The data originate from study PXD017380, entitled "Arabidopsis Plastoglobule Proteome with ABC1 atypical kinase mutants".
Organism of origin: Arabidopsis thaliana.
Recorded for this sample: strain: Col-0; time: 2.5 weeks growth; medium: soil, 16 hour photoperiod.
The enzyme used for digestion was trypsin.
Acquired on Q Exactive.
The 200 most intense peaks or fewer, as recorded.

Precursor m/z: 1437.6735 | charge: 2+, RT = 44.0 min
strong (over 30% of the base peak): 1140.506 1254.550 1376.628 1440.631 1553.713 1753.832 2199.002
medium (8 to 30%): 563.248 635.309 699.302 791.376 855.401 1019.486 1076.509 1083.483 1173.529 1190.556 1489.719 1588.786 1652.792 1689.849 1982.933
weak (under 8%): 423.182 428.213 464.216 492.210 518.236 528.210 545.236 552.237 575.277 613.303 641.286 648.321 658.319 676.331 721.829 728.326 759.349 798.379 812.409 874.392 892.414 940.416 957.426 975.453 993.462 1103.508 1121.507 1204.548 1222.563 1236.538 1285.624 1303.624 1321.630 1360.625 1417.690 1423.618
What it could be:
#1 TFNEALDTTQTVIWNGPMGVFEM[Oxidation]EK, 0.99
Mods: oxidation on M23 | Calculated mass: 2873.3252 Da | Precursor error: +2.5 ppm | Matched intensity: 90% | Bond coverage: 16 of 24 | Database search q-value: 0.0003 | Protein: Phosphoglycerate kinase 1, chloroplastic (PGK1, Q9LD57) | Residues: 382-406 | Neutral mass: 2873.332 Da
Identified fragments: 552.237 y4 | 699.302 y5 | 798.379 y6 | 855.401 y7 | 1083.483 y9 | 1140.506 y10 | 1254.550 y11 | 1440.631 y12 | 1553.713 y13 | 1652.792 y14 | 1753.832 y15 | 1982.933 y17 | 2199.002 y19 | 492.210 b4 | 563.248 b5 | 676.331 b6 | 892.414 b8 | 993.462 b9 | 1121.507 b10 | 1222.563 b11 | 1321.630 b12 | 635.309 y5-CH4SO | 1019.486 y9-CH4SO | 1076.509 y10-CH4SO | 1190.556 y11-CH4SO | 1236.538 y11-H2O | 1376.628 y12-CH4SO | 1423.618 y12-NH3 | 1489.719 y13-CH4SO | 1588.786 y14-CH4SO | 545.236 b5-H2O | 658.319 b6-H2O | 874.392 b8-H2O | 975.453 b9-H2O | 1103.508 b10-H2O | 1204.548 b11-H2O | 1303.624 b12-H2O | 1417.690 b13-NH3 | 464.216 a4 | 428.213 int. NEAL